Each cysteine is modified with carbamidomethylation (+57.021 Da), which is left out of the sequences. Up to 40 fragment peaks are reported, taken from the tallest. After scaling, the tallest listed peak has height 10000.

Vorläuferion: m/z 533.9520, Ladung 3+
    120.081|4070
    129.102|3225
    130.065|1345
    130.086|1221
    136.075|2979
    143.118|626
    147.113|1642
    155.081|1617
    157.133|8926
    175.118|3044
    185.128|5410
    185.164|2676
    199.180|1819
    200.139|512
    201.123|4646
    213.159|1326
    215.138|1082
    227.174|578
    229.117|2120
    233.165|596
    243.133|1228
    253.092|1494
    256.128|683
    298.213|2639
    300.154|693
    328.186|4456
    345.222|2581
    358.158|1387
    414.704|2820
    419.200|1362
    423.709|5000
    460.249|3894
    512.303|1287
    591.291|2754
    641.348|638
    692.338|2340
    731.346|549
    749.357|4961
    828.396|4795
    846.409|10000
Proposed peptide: AILVDLEPGTMDAVR
Estimated confidence: 99%
Chemical formula: C69H118N18O23S; Share of listed intensity explained: 81%; Backbone bonds with an ion: 10 of 14; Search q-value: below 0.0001; Source protein: Tubulin beta chain (100114292, A0A7M7G7H9); Protein positions: 63-77; Protein's organism: Nasonia vitripennis; Observed mass: 1598.834 Da; Order taken from the database: A1-I2, V4-D5, L6-E7, A13-V14
Ions assigned: [(155.081, "internal-PG"), (157.133, "a2"), (175.118, "y1"), (185.128, "b2"), (185.164, "internal-LV-CO"), (199.180, "internal-IL-CO"), (201.123, "internal-DL-CO"), (213.159, "internal-LV"), (215.138, "internal-LE-CO"), (227.174, "internal-IL"), (229.117, "internal-DL"), (243.133, "internal-LE"), (256.128, "internal-PGT"), (298.213, "b3"), (328.186, "internal-LVD"), (345.222, "y3"), (358.158, "internal-DLE"), (414.704, "y8-H2O^2"), (423.709, "y8^2"), (460.249, "y4"), (512.303, "b5"), (591.291, "y5"), (692.338, "y6"), (731.346, "y7-H2O"), (749.357, "y7"), (828.396, "y8-H2O"), (846.409, "y8")]

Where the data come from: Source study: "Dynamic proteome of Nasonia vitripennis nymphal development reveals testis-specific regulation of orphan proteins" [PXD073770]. The sample comes from Nasonia vitripennis. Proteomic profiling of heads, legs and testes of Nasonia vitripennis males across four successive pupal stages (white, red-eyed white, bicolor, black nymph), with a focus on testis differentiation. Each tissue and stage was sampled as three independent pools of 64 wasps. The proteins underwent trypsin digestion. The experiment used Q Exactive HF as its mass spectrometer.